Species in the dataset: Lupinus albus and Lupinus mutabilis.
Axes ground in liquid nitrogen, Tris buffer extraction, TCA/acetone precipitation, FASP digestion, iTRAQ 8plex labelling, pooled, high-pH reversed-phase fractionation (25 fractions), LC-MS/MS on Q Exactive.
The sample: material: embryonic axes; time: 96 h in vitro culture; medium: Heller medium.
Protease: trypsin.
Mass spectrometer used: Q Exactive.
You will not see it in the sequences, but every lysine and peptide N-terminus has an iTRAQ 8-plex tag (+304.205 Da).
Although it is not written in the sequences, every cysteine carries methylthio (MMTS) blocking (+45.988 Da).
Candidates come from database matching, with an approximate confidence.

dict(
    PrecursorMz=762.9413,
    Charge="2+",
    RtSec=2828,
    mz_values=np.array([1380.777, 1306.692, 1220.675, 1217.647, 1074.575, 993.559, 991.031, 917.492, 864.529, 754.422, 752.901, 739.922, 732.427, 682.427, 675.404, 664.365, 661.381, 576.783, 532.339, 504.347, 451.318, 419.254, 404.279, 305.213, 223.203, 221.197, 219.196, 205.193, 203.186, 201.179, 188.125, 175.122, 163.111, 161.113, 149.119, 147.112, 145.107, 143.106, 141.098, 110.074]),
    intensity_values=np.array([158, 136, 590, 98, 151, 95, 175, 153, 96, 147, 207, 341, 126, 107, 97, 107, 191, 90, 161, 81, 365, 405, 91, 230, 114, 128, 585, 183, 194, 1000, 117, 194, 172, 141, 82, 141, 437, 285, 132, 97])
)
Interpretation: NIEAGLGDK (90%)
Mods: only the fixed ones
Chemical formula: C52[13C]14H113N17[15N]2O21
Precursor mass error: -5.8 ppm
Matched intensity: 20%
Observed mass: 1523.868 Da
Order taken from the database: A4-D8
Matched peaks: 305.213 (intact tag) | 419.254 (b1+) | 451.318 (y1+) | 504.347 (a2+) | 532.339 (b2+) | 661.381 (b3+) | 993.559 (y7+) | 1074.575 (b8+)